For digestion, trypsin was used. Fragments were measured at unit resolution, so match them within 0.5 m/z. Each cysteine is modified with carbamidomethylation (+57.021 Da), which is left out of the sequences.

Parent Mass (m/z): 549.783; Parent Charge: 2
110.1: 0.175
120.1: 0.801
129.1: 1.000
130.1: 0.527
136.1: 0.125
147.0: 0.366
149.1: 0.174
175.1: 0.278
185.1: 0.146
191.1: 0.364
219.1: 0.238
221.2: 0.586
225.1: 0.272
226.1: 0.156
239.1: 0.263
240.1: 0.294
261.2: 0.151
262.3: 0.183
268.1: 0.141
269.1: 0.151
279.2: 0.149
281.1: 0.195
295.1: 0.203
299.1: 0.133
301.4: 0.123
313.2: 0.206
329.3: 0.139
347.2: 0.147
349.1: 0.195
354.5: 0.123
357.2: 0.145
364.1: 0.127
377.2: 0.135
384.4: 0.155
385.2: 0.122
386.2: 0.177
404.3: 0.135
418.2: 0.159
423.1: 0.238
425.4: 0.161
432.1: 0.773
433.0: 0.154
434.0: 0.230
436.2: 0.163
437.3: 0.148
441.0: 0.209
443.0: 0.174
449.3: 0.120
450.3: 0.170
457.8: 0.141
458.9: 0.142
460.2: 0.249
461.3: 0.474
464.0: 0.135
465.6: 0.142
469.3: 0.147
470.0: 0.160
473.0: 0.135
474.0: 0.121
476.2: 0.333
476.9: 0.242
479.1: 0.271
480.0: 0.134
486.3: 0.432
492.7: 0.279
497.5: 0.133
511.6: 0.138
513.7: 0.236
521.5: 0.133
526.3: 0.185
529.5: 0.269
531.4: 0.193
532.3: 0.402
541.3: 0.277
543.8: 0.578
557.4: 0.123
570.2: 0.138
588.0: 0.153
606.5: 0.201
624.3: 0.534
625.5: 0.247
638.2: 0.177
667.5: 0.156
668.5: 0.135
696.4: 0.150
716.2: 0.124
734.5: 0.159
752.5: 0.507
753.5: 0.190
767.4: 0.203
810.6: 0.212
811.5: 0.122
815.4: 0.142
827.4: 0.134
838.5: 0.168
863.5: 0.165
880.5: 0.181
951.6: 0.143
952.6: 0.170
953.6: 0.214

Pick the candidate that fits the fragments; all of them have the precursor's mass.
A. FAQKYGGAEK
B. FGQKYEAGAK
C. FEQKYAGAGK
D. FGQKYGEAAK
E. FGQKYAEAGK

(A)

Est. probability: 99%
What each peak is: 129.1: y1-H2O, 136.1: imm(Y), 147.0: y1, 191.1: a2, 219.1: b2, 329.3: b3-H2O or y3-H2O, 347.2: y3 or b3, 404.3: y4, 441.0: y8^2+, 461.3: y5, 624.3: y6, 625.5: y6 isotope, 752.5: y7, 753.5: y7 isotope, 863.5: y8-NH3, 880.5: y8, 951.6: y9, 952.6: b9